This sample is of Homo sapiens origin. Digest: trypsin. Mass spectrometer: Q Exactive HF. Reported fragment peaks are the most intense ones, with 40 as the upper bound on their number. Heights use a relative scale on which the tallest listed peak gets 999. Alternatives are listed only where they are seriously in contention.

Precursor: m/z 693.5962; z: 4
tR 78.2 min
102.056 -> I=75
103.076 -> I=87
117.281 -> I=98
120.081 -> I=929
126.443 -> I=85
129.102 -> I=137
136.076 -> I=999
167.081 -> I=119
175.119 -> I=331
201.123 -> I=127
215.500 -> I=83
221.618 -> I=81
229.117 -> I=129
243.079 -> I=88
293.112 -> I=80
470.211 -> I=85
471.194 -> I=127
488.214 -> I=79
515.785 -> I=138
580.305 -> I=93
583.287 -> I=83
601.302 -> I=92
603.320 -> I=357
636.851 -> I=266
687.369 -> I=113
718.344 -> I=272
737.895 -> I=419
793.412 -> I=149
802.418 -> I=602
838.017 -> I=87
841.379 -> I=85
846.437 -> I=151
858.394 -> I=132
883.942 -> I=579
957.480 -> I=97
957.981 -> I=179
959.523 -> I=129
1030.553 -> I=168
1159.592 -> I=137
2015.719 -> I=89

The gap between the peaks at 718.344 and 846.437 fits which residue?
The step is 128.093; lysine (K) has residue mass 128.095 and matches it.

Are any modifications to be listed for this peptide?
No.

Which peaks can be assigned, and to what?
102.056 -> imm E, 120.081 -> imm F, 136.076 -> imm Y, 175.119 -> y(1), 201.123 -> internal DL-CO, 229.117 -> internal DL, 243.079 -> b(2)-NH3, 293.112 -> internal YE, 470.211 -> b(4)-H2O, 471.194 -> b(4)-NH3, 488.214 -> b(4), 515.785 -> y(9)++, 580.305 -> y(10)++, 583.287 -> b(5)-H2O, 601.302 -> b(5), 603.320 -> y(5), 636.851 -> y(11)++, 687.369 -> y(12)++, 718.344 -> y(6), 737.895 -> y(13)++, 793.412 -> y(14)-H2O++, 802.418 -> y(14)++, 841.379 -> b(7)-NH3, 846.437 -> y(7), 858.394 -> b(7), 883.942 -> y(15)++, 957.480 -> y(16)++, 957.981 -> y(16)++ M+1, 959.523 -> y(8), 1030.553 -> y(9), 1159.592 -> y(10)

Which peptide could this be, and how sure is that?
QMDLLQEFYETTLEALKDAKNDR
Posterior probability: 0.99

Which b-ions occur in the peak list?
b4, b5 and b7.